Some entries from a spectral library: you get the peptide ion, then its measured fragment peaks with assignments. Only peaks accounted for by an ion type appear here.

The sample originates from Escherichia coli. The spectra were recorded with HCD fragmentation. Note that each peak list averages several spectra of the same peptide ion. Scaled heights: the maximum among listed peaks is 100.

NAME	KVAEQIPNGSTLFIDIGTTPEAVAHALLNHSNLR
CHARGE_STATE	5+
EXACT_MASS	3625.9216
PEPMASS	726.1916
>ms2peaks
821.449 100% "y15++"
951.008 58% "y18++"
669.397 47% "b6+"
547.968 35% "y15+++"
871.970 23% "y16++"
376.189 21% "FID internal"
1065.063 19% "y20++"
1174.648 17% "y10+"
708.404 17% "y13++"
1037.591 17% "y9+"
1125.596 16% "b11+"
1245.686 15% "y11+"
1107.586 14% "b11-H2O+"
966.554 14% "y8+"
922.496 14% "y17++"
853.470 14% "y7+"
740.382 14% "y6+"
1238.680 13% "b12+"
1007.547 13% "y19++"
942.500 13% "y18-NH3++"
587.830 11% "y10++"
556.312 11% "b5+"
554.295 11% "b11-H2O++"
623.346 10% "y11++"
298.141 10% "PEA internal"
941.999 10% "y18-H2O++"
772.921 9% "y14++"
581.651 8% "y16+++"
626.339 8% "y5+"
812.936 7% "y15-NH3++"
442.231 7% "AEQI internal"
329.147 7% "AEQ internal"
641.400 7% "a6+"
1056.554 7% "y20-NH3++"
672.881 7% "y12++"
1385.747 7% "b13+"
269.126 7% "PNG internal"
286.142 6% "DIG internal"
937.510 6% "b9+"
605.307 6% "PEAVAH internal"
1024.538 6% "b10+"
610.835 6% "b12-H2O++"
397.210 6% "PEAV internal"
469.259 5% "b9++"
Confidence in the match: 99%

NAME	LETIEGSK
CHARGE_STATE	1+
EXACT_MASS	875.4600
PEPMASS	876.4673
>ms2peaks
291.166 100% "y3+"
420.208 82% "y4+"
243.133 57% "b2+"
86.097 41% "imm. L/I"
634.339 41% "y6+"
215.139 35% "a2+"
129.102 32% "y1-H2O+"
402.198 28% "y4-H2O+"
533.292 24% "y5+"
147.113 21% "y1+"
439.255 19% "b4-H2O+"
300.155 14% "IEG internal"
234.145 14% "y2+"
84.081 13% "imm. K-NH3"
858.456 7% "precursor-H2O+"
457.265 7% "b4+"
429.271 6% "a4+"
473.223 4% "ETIE internal"
401.205 4% "TIEG internal"
231.097 4% "ET internal"
568.300 4% "b5-H2O+"
625.318 4% "b6-H2O+"
Confidence in the match: 99%

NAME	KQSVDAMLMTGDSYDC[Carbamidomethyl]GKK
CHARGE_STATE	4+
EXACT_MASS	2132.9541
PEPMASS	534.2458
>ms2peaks
629.323 100% "b6+"
760.362 98% "b7+"
492.259 88% "y4+"
147.113 80% "y1+"
565.742 72% "y10++"
857.380 69% "y7+"
1029.427 62% "y9+"
1130.471 56% "y10+"
607.286 47% "y5+"
515.217 41% "y9++"
972.409 33% "y8+"
732.367 32% "a7+"
558.286 31% "b5+"
240.134 30% "b2-NH3+"
274.102 30% "TGD internal"
429.194 29% "y7++"
332.229 25% "y3+"
556.738 23% "y10-H2O++"
257.160 22% "b2+"
Confidence in the match: 99%

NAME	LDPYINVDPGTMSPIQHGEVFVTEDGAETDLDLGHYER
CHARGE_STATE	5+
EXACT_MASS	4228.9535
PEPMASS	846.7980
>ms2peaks
661.304 100% "y5+"
774.392 70% "y6+"
1218.582 57% "y10+"
889.422 56% "y7+"
910.905 55% "y16++"
795.859 51% "y14++"
738.346 50% "y13++"
1117.532 45% "y9+"
602.321 43% "b5+"
1002.502 41% "y8+"
1347.629 36% "y11+"
716.365 34% "b6+"
815.432 34% "b7+"
489.239 33% "b4+"
587.320 32% "PYINV internal"
609.795 30% "y10++"
467.228 29% "y3+"
488.253 28% "PYIN internal"
674.319 27% "y11++"
374.210 27% "PYI internal"
860.384 25% "y15++"
604.289 24% "y4+"
930.463 22% "b8+"
1033.989 20% "y18++"
1475.691 20% "y13+"
1590.721 18% "y14+"
376.152 17% "DPY internal"
329.147 16% "NVD internal"
913.441 15% "b8-NH3+"
304.164 15% "y2+"
461.242 14% "a4+"
Confidence in the match: 99%